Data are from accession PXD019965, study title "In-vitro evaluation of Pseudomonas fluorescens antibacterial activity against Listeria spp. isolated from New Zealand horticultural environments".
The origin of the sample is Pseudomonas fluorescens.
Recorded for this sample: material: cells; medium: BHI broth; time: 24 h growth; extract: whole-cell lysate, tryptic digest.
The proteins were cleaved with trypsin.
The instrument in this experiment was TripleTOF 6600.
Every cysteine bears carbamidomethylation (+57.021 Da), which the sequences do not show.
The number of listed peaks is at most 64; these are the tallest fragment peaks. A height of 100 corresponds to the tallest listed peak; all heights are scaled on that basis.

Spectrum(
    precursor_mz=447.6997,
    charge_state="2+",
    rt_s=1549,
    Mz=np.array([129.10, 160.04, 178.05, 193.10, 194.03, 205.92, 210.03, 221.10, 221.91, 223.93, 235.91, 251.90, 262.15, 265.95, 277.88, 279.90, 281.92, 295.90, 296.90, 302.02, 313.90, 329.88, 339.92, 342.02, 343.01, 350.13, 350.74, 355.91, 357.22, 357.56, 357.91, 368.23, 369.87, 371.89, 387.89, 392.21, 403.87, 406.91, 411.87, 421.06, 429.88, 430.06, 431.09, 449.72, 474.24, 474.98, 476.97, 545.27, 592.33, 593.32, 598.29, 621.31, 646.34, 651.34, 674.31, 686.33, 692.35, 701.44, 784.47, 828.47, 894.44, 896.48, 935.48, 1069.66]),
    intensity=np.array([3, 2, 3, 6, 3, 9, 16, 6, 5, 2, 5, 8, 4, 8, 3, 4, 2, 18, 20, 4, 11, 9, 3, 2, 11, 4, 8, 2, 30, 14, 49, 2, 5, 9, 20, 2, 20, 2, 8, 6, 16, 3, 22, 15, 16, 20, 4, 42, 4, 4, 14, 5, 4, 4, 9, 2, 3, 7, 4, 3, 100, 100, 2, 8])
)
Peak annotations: 545.27 -> y5, 674.31 -> y6, 193.10 -> a2, 221.10 -> b2, 350.13 -> b3, 262.15 -> y2
First choice: GYEPADSR
Probability correct: 90%
Molecular formula: C37H55N11O15
Mass error: -3.4 ppm
Intensity explained: 9%
Protein match: DNA-directed RNA polymerase subunit alpha (rpoA, Q3K612)
Neutral mass: 893.385 Da
Residues the ladder does not order: G1-Y2, P4-D6, S7-R8